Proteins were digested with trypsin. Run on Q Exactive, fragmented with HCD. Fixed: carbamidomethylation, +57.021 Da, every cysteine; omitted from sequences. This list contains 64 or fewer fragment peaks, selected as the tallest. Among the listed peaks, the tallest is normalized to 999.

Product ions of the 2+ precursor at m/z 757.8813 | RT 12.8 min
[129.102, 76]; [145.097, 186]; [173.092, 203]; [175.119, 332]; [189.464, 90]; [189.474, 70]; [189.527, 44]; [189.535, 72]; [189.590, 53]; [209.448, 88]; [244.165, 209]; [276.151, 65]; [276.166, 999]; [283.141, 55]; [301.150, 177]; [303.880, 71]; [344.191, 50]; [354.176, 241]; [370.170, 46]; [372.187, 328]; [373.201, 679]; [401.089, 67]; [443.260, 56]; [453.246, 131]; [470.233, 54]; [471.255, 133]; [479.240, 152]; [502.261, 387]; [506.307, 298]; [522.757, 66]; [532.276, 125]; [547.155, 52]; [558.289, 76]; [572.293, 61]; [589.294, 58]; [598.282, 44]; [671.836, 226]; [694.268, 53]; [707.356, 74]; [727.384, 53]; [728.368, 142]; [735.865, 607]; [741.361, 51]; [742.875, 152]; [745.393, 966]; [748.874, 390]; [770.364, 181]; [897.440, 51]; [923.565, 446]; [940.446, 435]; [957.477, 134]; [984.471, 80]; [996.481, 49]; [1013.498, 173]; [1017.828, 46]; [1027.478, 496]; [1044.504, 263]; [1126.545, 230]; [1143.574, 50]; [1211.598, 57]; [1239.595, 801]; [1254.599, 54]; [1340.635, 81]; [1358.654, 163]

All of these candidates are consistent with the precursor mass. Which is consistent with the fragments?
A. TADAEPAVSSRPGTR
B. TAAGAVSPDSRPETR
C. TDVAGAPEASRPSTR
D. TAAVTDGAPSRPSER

Answer: B, TAAGAVSPDSRPETR.

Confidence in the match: 99%
Peak identities: 145.097 a2 | 173.092 b2 | 175.119 y1 | 276.166 y2 | 283.141 b4-H2O | 301.150 b4 | 344.191 a5 | 354.176 b5-H2O | 372.187 b5 | 443.260 a6 | 453.246 b6-H2O | 470.233 y8-H2O 2+ | 471.255 b6 | 479.240 y8 2+ | 502.261 y4 | 522.757 y9 2+ | 558.289 b7 | 572.293 y10 2+ | 671.836 y13 2+ | 707.356 y14 2+ | 727.384 y6-H2O | 728.368 y6-NH3 | 745.393 y6 | 748.874 parent-H2O 2+ | 770.364 b9 | 940.446 y8-NH3 | 957.477 y8 | 996.481 b11-NH3 | 1013.498 b11 | 1027.478 y9-NH3 | 1044.504 y9 | 1126.545 y10-NH3 | 1143.574 y10 | 1211.598 a13 | 1239.595 b13 | 1254.599 y12-NH3 | 1340.635 b14